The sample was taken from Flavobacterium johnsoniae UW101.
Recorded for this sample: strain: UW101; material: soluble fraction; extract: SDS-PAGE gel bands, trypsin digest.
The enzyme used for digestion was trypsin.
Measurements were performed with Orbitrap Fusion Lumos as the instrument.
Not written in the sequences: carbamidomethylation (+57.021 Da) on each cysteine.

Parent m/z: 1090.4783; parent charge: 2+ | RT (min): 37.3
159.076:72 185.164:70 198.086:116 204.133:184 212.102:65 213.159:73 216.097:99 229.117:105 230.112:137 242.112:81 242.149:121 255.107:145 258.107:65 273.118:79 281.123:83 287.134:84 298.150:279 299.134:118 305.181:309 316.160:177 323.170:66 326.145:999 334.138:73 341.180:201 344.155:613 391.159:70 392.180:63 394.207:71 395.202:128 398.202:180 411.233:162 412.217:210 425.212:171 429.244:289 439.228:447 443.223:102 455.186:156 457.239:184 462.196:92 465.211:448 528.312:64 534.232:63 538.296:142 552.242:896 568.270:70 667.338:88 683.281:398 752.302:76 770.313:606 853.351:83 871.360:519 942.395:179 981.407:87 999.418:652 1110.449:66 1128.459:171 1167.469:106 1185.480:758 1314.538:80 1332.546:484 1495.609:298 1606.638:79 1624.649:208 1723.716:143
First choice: GGTGAIVEYFGEGATSMSCTGK
Reliability: secure
Modified residues: only the fixed ones | Formula: C91H142N24O34S2 | Theoretical neutral mass: 2178.9562 Da | Precursor mass error: -6.5 ppm | Share of listed intensity explained: 83% | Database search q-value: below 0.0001 | Organism: Flavobacterium johnsoniae | Precursor neutral mass: 2178.942 Da | Order taken from the database: G1-T3, G21-K22
Ion assignments: 204.13 = y2 | 305.18 = y3 | 465.21 = y4 | 552.24 = y5 | 683.28 = y6 | 770.31 = y7 | 871.36 = y8 | 942.40 = y9 | 999.42 = y10 | 1128.46 = y11 | 1185.48 = y12 | 1332.55 = y13 | 1495.61 = y14 | 1624.65 = y15 | 1723.72 = y16 | 216.10 = b3 | 273.12 = b4 | 344.16 = b5 | 457.24 = b6 | 534.23 = y5-H2O | 752.30 = y7-H2O | 853.35 = y8-H2O | 981.41 = y10-H2O | 1110.45 = y11-H2O | 1167.47 = y12-H2O | 1314.54 = y13-H2O | 1606.64 = y15-H2O | 198.09 = b3-H2O | 255.11 = b4-H2O | 326.15 = b5-H2O | 439.23 = b6-H2O | 538.30 = b7-H2O | 667.34 = b8-H2O | 316.16 = a5 | 429.24 = a6 | 159.08 = GT internal | 185.16 = IV-CO internal | 212.10 = TGA-H2O internal | 213.16 = IV internal | 229.12 = VE internal | 230.11 = TGA internal | 242.15 = GAI internal | 258.11 = EGA internal | 287.13 = GTGA internal | 334.14 = FGE internal | 391.16 = FGEG internal | 392.18 = VEY internal